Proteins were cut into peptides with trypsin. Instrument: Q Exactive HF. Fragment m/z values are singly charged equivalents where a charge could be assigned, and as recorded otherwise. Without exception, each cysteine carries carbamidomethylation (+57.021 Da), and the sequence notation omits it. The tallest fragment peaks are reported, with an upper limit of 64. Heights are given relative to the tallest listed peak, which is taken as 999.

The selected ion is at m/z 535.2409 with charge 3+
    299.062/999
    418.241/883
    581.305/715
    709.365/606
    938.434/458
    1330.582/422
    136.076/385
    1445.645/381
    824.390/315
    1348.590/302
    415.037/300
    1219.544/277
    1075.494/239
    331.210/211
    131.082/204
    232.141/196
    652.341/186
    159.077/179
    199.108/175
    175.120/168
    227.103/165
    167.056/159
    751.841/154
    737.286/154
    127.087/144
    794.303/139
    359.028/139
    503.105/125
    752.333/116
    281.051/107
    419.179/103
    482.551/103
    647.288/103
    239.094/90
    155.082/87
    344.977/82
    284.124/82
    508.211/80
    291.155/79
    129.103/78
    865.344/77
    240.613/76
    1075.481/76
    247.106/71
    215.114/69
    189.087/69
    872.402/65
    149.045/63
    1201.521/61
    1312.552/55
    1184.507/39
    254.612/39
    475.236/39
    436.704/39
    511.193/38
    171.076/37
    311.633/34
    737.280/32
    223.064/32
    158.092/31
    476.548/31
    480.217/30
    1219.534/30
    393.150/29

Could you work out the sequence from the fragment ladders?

The precursor's neutral mass is 1602.701 Da, given m/z 535.2409 and charge 3+.

Take water plus a proton (19.018) as the start and read the y series from the C-terminus:
y1 175.120: +156.102 = R
y2 232.141: +57.021 = G
y3 331.210: +99.069 = V
y4 418.241: +87.031 = S
y5 581.305: +163.064 = Y
y6 652.341: +71.036 = A
y7 709.365: +57.024 = G
y8 824.390: +115.025 = D
y9 938.434: +114.044 = N
y10 1075.494: +137.060 = H
y12 1219.544: +144.050 = a gap that may be G + S (this step gives no order)
y13 1348.590: +129.046 = E
y14 1445.645: +97.055 = P
Step from the final y ion to the whole peptide (MH+): 158.06 = a gap that may be A + S, or G + T (this step gives no order)

Reading, N- to C-terminus: [158.06 Da]PE[144.050 Da]HNDGAYSVGR (unresolved stretches are given as masses).

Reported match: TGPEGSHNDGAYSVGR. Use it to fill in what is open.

- TG: calculated 158.069, observed 158.06
- GS: calculated 144.053, observed 144.050
The whole peptide comes to 1602.702 Da, against 1602.701 measured.

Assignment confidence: firm
Peaks accounted for: 127.09 -> int GP-CO, 131.08 -> a2, 136.08 -> imm Y, 155.08 -> int GP, 158.09 -> y1-NH3, 159.08 -> b2, 175.12 -> y1, 199.11 -> int PE-CO, 215.11 -> y2-NH3, 227.10 -> int PE, 232.14 -> y2, 284.12 -> int GPE, 291.16 -> y5^2+, 331.21 -> y3, 418.24 -> y4, 482.55 -> y14^3+, 581.31 -> y5, 652.34 -> y6, 709.37 -> y7, 751.84 -> y15^2+, 824.39 -> y8, 938.43 -> y9, 1075.49 -> y10, 1219.54 -> y12, 1330.58 -> y13-H2O, 1348.59 -> y13, 1445.65 -> y14